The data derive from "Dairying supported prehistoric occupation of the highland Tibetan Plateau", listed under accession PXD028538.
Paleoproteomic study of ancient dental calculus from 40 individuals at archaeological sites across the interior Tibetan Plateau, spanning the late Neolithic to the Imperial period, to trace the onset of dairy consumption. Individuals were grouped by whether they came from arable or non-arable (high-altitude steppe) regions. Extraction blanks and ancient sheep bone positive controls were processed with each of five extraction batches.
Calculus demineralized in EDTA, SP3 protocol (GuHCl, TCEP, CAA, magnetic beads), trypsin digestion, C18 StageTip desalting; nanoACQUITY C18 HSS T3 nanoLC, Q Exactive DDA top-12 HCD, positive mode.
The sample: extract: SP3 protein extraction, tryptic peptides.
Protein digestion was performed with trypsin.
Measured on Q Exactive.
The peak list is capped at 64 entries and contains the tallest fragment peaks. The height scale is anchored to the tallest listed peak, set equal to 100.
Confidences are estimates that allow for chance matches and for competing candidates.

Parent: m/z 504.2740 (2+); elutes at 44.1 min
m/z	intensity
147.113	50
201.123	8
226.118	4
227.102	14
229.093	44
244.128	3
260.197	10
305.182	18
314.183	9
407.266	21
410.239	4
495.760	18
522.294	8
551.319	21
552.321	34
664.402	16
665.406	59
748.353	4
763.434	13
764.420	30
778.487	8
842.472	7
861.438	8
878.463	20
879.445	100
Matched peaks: {"y1 +K": 147.11, "y2 +L": 260.20, "y3 +F": 407.27, "y4 +D": 522.29, "y6 +IQ(deam)": 764.42, "b2 +DK": 244.13, "b6": 748.35, "b7 +L": 861.44, "b2-H2O": 226.12, "b2-NH3": 227.10, "p-NH3^2+": 495.76}
Sequences that fit:
1. DKIQ(deam)DFLK | strong, 90%
Formula: C46H74N10O15 | Matched intensity: 32% | Backbone bonds with an ion: 5 of 7